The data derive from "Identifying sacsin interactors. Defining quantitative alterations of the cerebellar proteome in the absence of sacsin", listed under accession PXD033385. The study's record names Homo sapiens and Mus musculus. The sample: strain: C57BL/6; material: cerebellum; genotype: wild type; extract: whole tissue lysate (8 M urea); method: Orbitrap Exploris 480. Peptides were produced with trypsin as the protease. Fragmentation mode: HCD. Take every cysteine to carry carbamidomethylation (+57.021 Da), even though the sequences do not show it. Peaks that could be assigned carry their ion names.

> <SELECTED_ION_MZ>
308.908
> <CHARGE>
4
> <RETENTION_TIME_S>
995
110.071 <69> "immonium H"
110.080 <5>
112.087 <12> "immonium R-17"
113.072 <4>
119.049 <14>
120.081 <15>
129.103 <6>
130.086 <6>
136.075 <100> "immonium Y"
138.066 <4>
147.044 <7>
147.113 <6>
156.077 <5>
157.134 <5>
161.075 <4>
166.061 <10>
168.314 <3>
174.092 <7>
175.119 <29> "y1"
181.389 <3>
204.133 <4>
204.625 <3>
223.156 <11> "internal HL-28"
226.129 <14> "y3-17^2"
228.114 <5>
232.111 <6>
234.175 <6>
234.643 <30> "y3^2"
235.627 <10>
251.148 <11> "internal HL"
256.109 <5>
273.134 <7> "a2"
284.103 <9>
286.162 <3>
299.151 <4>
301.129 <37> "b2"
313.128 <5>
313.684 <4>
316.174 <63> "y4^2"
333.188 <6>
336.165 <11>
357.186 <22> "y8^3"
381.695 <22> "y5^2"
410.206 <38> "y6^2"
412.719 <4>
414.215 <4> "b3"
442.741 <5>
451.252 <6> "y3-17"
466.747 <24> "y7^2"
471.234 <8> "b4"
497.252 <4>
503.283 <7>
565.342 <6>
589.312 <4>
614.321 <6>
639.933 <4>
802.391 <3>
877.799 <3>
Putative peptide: YHLGMYHRR
Confidence: 0.99
PTMs: none; Chemical formula: C55H81N19O12S; Theoretical neutral mass: 1231.6033 Da; Cleavages seen: 7 of 8; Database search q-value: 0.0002; Measured neutral mass: 1231.603 Da